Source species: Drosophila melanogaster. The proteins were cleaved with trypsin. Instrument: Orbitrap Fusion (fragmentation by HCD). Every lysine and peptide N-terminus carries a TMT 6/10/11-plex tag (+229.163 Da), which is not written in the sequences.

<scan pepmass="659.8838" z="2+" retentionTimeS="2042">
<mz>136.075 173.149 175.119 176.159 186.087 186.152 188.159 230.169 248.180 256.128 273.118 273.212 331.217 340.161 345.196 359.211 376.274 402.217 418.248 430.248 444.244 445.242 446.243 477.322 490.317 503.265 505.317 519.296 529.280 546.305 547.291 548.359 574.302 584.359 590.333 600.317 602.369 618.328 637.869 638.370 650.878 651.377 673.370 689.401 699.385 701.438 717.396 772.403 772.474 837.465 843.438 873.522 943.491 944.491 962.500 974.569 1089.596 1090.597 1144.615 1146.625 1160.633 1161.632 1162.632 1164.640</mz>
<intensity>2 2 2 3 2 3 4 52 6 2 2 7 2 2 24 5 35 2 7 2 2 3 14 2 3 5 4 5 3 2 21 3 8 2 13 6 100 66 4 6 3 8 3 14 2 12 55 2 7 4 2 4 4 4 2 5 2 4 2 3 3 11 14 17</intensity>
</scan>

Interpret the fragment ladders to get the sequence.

Precursor at m/z 659.8838 and 2+, hence neutral mass 1317.753 Da.

y-ion ladder, read starting at the C-terminus, from H2O plus a proton (19.018):
y1 376.274: +357.256 = K(+229.16)
y2 505.317: +129.043 = E
y3 602.369: +97.052 = P
y4 701.438: +99.069 = V
y5 772.474: +71.036 = A
y6 873.522: +101.048 = T
y7 974.569: +101.047 = T
Beyond the last y ion, up to the whole peptide (MH+): 344.19 = D with the terminal +229.16

b ladder, read from the N-terminal end, beginning with a proton (1.007):
b1 345.196: +344.189 = D with the terminal +229.16
b2 446.243: +101.047 = T
b3 547.291: +101.048 = T
b4 618.328: +71.037 = A
b5 717.396: +99.068 = V
b7 943.491: +226.095 = possibly E + P (order not shown)
MH+ minus water minus the last b ion: 357.26 = K(+229.16)

The match is the peptide DTTAVPEK. Its calculated mass is 1317.755 Da.

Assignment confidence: secure
Peak annotations:
* 230.169 = tag ion
* 345.196 = b1
* 376.274 = y1
* 418.248 = a2
* 446.243 = b2
* 505.317 = y2
* 519.296 = a3
* 529.280 = b3-H2O
* 547.291 = b3
* 584.359 = y3-H2O
* 590.333 = a4
* 600.317 = b4-H2O
* 602.369 = y3
* 618.328 = b4
* 650.878 = precursor-H2O^2+
* 689.401 = a5
* 699.385 = b5-H2O
* 701.438 = y4
* 717.396 = b5
* 772.474 = y5
* 873.522 = y6
* 943.491 = b7
* 944.491 = b7 13C
* 974.569 = y7